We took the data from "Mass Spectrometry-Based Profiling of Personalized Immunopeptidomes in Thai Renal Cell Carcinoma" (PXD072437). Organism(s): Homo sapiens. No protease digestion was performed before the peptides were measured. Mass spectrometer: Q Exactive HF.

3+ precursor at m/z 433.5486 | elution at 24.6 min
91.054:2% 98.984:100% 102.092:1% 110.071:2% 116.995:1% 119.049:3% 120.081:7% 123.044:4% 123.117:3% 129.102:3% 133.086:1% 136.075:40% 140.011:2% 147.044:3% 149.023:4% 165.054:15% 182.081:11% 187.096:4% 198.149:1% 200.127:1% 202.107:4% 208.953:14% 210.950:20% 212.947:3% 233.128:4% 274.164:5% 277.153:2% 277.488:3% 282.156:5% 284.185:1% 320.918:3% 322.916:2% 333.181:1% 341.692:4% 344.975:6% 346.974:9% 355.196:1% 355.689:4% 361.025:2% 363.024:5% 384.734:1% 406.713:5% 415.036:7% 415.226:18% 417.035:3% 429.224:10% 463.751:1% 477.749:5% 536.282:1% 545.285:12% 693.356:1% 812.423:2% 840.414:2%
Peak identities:
120.081 immonium F
136.075 immonium Y
182.081 y1
282.156 b4 2+
355.689 b5 2+
429.224 b6 2+
477.749 b7 2+
840.414 b6-NH3
Hits: {"YSRRFFPYY": 0.99}
Theoretical neutral mass: 1297.6244 Da; Mass error: -0.3 ppm; Explained intensity: 22%; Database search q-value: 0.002; From protein: Proteasome subunit beta type-1 (PSMB1, P20618); Neutral mass: 1297.624 Da